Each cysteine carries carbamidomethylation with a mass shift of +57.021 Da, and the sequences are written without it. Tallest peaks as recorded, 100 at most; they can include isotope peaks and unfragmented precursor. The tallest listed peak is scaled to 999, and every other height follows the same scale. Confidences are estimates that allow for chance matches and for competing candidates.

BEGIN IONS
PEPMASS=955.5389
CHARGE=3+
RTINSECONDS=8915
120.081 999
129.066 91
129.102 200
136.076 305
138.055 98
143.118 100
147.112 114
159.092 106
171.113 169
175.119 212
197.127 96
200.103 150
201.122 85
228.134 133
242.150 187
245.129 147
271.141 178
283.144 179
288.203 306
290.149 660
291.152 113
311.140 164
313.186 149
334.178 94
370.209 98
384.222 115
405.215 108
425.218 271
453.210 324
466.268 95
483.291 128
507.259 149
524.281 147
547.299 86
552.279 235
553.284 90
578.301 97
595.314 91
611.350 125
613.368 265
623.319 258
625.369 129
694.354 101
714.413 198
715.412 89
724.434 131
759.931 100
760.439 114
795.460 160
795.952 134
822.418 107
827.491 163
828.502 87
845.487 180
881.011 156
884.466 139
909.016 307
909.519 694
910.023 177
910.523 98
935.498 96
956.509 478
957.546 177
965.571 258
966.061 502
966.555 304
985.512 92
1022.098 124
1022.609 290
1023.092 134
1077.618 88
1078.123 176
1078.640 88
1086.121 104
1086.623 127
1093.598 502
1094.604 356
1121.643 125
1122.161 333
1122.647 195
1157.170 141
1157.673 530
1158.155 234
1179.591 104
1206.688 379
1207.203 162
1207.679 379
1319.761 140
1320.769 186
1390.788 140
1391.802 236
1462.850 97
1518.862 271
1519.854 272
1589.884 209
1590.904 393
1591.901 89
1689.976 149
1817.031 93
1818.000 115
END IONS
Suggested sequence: AAFYVAAQLLGAVAGAAILHEITPVEIR (99%)
Modifications: none; Chemical formula: C133H214N34O36; Error: -0.4 ppm; Matched intensity: 58%; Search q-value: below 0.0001; From protein: Aquaporin-2 (Aqp2, P56402); Taxon: Mus musculus
Peaks accounted for:
120.081 Imm-F
290.149 b3
1093.598 y9
1206.688 y10
1094.604 y9 isotope
453.210 b4
909.016 y18 2+
288.203 y2
136.076 Imm-Y
1519.854 y14 isotope
425.218 a4
1518.862 y14
613.368 y5
623.319 b6
965.571 y19 2+
1391.802 y12 isotope
552.279 b5
175.119 y1
1589.884 y15
714.413 y6
242.150 int QL
1320.769 y11 isotope
283.144 int FY-CO
271.141 int AAQ
1078.123 y21-NH3 2+ isotope
171.113 int VA
311.140 int FY
827.491 y7
795.460 y15 2+
200.103 int AQ
313.186 int AQL
1157.170 y23 2+
1390.788 y12
1319.761 y11
228.134 int GAV
1086.623 y21 2+ isotope
1121.643 y22 2+
1022.098 y20 2+
384.222 int AAQL
760.439 y14 2+ isotope
291.152 b3 isotope
405.215 int YVAA
822.418 b8
1086.121 y21 2+
694.354 b7
143.118 int VA-CO
759.931 y14 2+
370.209 int VAAQ
935.498 b9
197.127 int PV
334.178 int YVA
1817.031 y18
129.066 int GA
553.284 b5 isotope
715.412 y6 isotope
1077.618 y21-NH3 2+
828.502 y7 isotope
547.299 y9 2+

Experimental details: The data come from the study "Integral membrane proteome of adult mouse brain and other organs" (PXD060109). The sample was taken from Mus musculus. The sample: genotype: wild type; material: kidney; extract: integral membrane fraction (carbonate-extracted); time: adult. Enzymatic digestion was performed using trypsin.